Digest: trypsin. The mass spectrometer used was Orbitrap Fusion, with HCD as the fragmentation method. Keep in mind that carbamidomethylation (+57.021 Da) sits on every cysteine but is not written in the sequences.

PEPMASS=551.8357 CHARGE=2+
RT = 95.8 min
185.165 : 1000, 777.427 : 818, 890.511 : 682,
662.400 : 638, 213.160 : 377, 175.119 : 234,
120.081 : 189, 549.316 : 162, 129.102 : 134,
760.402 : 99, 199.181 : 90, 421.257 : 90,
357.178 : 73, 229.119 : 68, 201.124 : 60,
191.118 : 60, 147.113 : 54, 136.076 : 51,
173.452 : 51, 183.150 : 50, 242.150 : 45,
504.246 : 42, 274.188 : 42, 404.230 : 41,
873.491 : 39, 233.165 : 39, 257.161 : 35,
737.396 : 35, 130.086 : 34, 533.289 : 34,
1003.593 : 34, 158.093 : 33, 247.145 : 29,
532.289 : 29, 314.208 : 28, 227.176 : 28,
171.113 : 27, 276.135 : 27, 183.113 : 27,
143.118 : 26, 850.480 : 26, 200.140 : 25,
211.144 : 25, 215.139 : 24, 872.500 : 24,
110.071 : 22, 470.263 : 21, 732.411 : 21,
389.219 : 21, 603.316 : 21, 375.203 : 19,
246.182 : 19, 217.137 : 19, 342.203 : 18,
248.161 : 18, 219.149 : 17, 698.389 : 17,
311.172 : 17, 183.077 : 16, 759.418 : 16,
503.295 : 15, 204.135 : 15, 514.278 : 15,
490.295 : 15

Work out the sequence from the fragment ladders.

The precursor has m/z 551.8357 and charge 2+, which gives a neutral mass of 1101.657 Da.

y series read C-terminus first; origin at water plus a proton (19.018):
y1 175.119: +156.101 = R
y2 274.188: +99.069 = V
y3 421.257: +147.069 = F
y4 549.316: +128.059 = Q
y5 662.400: +113.084 = L/I
y6 777.427: +115.027 = a mass that would fit D
y7 890.511: +113.084 = L/I
y8 1003.593: +113.082 = L/I
Subtract the last y ion from the whole peptide (MH+): 99.07 = V

These steps get as far as VLL<115.027>LQFVR, leaving the gaps open. L = Leu or Ile.

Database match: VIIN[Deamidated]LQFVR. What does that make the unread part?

115.027: N[Deamidated], 115.027 by calculation
Total: 1101.655 Da calculated, 1101.657 Da from the precursor.

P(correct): 99%
Fragment annotation: 175.119 = y1, 274.188 = y2, 421.257 = y3, 549.316 = y4, 662.400 = y5, 777.427 = y6, 389.219 = y6^2, 890.511 = y7, 1003.593 = y8, 213.160 = b2, 158.093 = y1-NH3, 257.161 = y2-NH3, 404.230 = y3-NH3, 532.289 = y4-NH3, 760.402 = y6-NH3, 873.491 = y7-NH3, 185.165 = a2, 199.181 = II-CO internal, 201.124 = IN[Deamidated]-CO internal, 219.149 = FV-CO internal, 227.176 = II internal, 229.119 = IN[Deamidated] internal, 242.150 = LQ internal, 247.145 = FV internal, 276.135 = QF internal, 342.203 = IIN[Deamidated] internal, 357.178 = N[Deamidated]LQ internal, 375.203 = QFV internal, 470.263 = IN[Deamidated]LQ internal, 504.246 = N[Deamidated]LQF internal, 120.081 = F immonium